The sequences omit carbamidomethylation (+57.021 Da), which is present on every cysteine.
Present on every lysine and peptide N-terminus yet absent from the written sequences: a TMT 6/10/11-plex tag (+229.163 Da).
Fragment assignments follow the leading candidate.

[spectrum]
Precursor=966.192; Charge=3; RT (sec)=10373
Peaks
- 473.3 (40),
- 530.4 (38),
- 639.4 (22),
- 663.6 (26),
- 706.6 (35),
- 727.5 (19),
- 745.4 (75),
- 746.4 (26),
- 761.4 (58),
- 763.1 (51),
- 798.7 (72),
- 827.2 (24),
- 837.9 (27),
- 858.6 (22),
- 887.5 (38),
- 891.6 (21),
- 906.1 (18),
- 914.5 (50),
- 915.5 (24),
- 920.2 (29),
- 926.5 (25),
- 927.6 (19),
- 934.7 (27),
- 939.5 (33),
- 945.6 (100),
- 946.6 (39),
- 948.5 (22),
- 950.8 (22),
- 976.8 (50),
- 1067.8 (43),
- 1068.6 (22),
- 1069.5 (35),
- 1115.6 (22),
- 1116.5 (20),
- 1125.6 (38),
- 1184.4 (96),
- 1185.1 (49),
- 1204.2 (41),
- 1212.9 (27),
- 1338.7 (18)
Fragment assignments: 473.3: y2, 530.4: y3, 639.4: b5, 706.6: b13^2, 727.5: y5-H2O, 745.4: y5, 746.4: y5 isotope, 763.1: b14^2, 798.7: b15^2, 827.2: b16^2, 858.6: y6, 891.6: b17^2, 914.5: b8, 915.5: b8 isotope, 920.2: b18^2, 934.7: y17-H2O^2, 945.6: y7, 946.6: y7 isotope, 976.8: b19^2, 1067.8: b21-H2O^2, 1115.6: y9, 1116.5: y9 isotope, 1184.4: b23^2, 1212.9: b24^2 or y23-H2O^2
Plausible peptides: {"GAPAISSTPAEAELAGEGISINTGPK": "90%"}
Modifications: only the fixed ones | Calculated mass: 2895.5595 Da | Share of listed intensity explained: 66% | Cleavages seen: 13 of 25 | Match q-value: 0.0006 | Taxon: Mus musculus | Neutral mass: 2895.554 Da | Order not fixed by the main ion series: G1-I5, S6-T8, P9-E13, N22-T23, P25-K26

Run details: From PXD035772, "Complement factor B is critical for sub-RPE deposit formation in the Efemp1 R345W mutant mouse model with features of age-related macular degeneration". Source species: Mus musculus. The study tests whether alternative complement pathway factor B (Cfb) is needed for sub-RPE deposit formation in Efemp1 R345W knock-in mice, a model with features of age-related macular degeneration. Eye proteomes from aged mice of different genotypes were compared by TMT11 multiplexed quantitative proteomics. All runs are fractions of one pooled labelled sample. Enzyme: trypsin. The instrument in this experiment was Orbitrap Fusion Lumos; ions were fragmented by CID. Fragments were measured at unit resolution, so match them within 0.5 m/z.